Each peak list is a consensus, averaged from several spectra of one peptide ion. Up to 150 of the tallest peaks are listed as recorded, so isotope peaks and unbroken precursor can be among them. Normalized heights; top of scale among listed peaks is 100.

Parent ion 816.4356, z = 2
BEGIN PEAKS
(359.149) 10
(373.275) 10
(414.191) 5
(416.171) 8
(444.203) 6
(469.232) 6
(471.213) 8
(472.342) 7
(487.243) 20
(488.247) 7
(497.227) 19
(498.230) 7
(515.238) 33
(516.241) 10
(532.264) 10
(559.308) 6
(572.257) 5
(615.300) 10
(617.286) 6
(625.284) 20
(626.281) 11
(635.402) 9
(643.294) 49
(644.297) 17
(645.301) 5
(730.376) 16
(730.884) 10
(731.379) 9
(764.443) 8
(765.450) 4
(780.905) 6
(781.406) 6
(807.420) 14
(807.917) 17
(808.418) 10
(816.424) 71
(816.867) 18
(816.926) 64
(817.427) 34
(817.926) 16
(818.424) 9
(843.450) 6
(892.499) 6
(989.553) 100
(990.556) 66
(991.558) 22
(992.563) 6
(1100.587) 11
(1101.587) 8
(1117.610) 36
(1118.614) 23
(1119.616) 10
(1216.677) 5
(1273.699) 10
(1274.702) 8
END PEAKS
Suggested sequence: ATGEGVQPQEYVLIK
Posterior probability: 0.99
Chemical formula: C73H118N18O24 | Theoretical neutral mass: 1630.8566 Da | Intensity explained: 93% | Order not shown by the fragments: G3-E4, L13-K15
What each peak is:
- 989.553: y8+
- 816.424: precursor++
- 990.556: y8+ 13C
- 816.926: precursor++ 13C
- 643.294: b7+
- 1117.610: y9+
- 817.427: precursor++ 13C2
- 515.238: b6+
- 1118.614: y9+ 13C
- 991.558: y8+ 13C2
- 625.284: b7-H2O+
- 487.243: a6+
- 497.227: b6-H2O+
- 807.917: precursor-NH3++
- 644.297: b7+ 13C
- 730.376: y13++
- 817.926: precursor++ 13C3
- 807.420: precursor-H2O++
- 626.281: b7-H2O+ 13C
- 1100.587: y9-NH3+
- 373.275: y3+
- 1273.699: y11+
- 808.418: precursor-NH3++ 13C
- 615.300: a7+
- 359.149: b4+
- 516.241: b6+ 13C
- 1119.616: y9+ 13C2
- 730.884: y13++ 13C
- 635.402: y5+
- 731.379: y13++ 13C2
- 1101.587: y9-NH3+ 13C
- 1274.702: y11+ 13C
- 764.443: y6+
- 416.171: b5+
- 488.247: a6+ 13C
- 472.342: y4+
- 498.230: b6-H2O+ 13C
- 559.308: y9++
- 617.286: PQEYV internal
- 781.406: y14++ 13C
- 892.499: y7+
- 992.563: y8+ 13C3
- 780.905: y14++
- 1216.677: y10+
- 645.301: b7+ 13C2
- 414.191: EGVQ internal
- 765.450: y6+ 13C

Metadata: Species sampled: Zea mays. The method of fragmentation was CID.